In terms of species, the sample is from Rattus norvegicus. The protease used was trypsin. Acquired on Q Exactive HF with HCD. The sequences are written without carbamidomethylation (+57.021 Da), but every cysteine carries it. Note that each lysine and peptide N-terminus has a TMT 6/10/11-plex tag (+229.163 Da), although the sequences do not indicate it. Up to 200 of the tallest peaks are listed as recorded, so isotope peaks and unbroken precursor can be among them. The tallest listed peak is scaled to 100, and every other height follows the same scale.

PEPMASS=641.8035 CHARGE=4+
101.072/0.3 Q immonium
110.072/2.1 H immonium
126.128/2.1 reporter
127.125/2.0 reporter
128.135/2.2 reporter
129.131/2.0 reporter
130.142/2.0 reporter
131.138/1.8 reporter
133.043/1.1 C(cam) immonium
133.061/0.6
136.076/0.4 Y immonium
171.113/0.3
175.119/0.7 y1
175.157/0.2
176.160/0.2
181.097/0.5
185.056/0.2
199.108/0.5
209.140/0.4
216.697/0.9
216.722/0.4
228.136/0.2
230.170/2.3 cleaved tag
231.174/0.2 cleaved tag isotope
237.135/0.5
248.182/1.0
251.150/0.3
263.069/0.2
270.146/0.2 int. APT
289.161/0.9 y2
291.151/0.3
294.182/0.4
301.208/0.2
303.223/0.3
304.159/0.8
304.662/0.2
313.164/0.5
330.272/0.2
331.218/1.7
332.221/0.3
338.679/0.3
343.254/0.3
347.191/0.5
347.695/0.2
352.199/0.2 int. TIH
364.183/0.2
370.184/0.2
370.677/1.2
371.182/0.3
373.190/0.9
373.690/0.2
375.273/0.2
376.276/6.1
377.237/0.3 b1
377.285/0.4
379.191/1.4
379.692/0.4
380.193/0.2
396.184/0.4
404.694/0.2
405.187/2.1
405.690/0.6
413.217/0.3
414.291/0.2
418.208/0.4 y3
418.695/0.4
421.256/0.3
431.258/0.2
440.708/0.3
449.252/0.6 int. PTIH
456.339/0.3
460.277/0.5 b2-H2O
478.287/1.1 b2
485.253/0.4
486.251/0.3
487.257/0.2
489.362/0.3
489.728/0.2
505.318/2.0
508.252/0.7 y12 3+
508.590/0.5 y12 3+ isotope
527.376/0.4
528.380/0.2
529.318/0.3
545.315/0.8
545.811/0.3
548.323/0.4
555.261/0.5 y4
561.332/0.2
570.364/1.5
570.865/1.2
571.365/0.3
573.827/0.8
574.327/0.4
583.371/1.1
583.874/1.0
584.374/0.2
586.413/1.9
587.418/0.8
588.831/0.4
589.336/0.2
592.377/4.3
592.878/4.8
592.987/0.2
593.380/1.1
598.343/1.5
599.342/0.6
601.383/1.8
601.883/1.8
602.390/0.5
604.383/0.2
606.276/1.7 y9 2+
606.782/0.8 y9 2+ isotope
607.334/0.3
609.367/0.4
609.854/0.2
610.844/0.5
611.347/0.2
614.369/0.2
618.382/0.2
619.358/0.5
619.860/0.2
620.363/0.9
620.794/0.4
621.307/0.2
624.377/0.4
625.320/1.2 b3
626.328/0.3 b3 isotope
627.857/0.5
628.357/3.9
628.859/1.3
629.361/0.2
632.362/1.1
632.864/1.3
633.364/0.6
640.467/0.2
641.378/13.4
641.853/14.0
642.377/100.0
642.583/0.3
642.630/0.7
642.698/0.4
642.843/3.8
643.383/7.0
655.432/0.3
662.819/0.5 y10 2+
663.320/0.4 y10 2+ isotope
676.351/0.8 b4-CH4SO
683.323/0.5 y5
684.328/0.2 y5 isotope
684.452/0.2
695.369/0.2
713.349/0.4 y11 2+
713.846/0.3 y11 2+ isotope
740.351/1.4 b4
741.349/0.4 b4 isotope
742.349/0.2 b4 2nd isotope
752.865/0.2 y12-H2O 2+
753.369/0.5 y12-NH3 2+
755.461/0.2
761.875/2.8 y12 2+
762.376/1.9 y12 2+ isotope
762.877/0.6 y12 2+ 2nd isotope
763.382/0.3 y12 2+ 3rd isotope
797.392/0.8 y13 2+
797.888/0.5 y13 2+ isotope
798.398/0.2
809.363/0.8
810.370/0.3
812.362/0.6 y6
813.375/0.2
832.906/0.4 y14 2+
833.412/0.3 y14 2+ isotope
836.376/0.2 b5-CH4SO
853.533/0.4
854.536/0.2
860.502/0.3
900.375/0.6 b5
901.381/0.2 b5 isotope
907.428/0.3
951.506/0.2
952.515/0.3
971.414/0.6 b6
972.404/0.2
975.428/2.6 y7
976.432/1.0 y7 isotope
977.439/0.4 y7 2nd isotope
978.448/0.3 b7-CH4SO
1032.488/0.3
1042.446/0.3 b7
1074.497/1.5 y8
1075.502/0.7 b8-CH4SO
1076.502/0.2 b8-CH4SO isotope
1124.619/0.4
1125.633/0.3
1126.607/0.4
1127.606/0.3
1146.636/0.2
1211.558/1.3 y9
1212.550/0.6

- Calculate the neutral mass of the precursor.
  The neutral mass is 2563.185 Da, from (m/z − 1.00728) × 4.

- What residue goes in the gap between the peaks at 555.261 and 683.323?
  A gap of 128.062 fits glutamine (Q), residue mass 128.059.

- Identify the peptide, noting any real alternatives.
  FTM[Oxidation]DCAAPTIHVYEQHENR, 99%

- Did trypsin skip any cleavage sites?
  Count: 0.

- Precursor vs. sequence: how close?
  The calculated value is m/z 641.8019, and the resulting error is +2.4 ppm.

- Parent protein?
  ER membrane protein complex subunit 8 (Emc8, Q5FVL2), residues 129 to 147.